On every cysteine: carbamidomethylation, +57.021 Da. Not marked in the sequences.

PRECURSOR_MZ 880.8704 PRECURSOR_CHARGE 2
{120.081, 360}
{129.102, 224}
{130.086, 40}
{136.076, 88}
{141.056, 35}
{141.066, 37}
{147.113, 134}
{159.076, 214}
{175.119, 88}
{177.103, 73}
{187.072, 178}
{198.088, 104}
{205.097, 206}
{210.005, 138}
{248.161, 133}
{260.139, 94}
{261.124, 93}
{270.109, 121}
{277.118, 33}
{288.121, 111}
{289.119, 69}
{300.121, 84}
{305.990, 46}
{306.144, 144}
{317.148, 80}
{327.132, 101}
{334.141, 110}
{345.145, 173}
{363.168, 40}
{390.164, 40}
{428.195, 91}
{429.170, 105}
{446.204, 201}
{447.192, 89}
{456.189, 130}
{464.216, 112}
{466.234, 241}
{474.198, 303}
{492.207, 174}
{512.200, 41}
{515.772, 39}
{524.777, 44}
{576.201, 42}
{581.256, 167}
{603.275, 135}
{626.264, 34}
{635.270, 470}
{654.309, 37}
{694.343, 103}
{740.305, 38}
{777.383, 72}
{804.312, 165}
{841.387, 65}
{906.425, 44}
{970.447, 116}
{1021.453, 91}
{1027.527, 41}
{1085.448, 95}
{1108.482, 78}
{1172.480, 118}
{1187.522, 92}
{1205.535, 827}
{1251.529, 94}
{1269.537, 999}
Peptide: FGTGEPSDEM[Oxidation]IDSMTK
Chance of being right: 99%
PTMs: oxidation on M10
Theoretical neutral mass: 1759.7281 Da
Source protein: 4-hydroxybutyrate dehydrogenase (4-hydroxybutanoate:NAD+ oxidoreductase) (4hbD, Q185L3)
Residues: 57-72
Species: Clostridioides difficile
Matched peaks: 120.08 immonium F, 129.10 y(1)-H2O, 130.09 y(1)-NH3, 141.07 int(GT-H2O), 147.11 y(1), 159.08 int(GT), 177.10 a(2), 187.07 int(GE), 205.10 b(2), 248.16 y(2), 270.11 int(TGE-H2O), 288.12 int(TGE), 300.12 int(PSD), 306.14 b(3), 363.17 b(4), 447.19 int(IDSM), 464.22 a(5), 466.23 y(4), 474.20 b(5)-H2O, 492.21 b(5), 576.20 int(PSDEM[Oxidation]), 581.26 y(5), 603.28 y(11)-CH4SO²⁺, 626.26 y(11)-H2O²⁺, 635.27 y(11)²⁺, 694.34 y(6), 777.38 y(7)-CH4SO, 841.39 y(7), 906.43 y(8)-CH4SO, 1021.45 y(9)-CH4SO, 1085.45 y(9), 1108.48 y(10)-CH4SO, 1172.48 y(10), 1205.54 y(11)-CH4SO, 1251.53 y(11)-H2O, 1269.54 y(11)

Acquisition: Derived from Clostridioides difficile 630. Recorded for this sample: strain: 630; material: spores; extract: total spore proteins, urea 8 M. The proteins were cleaved with trypsin. Mass spectrometer: Q Exactive HF. Fragmentation method: HCD.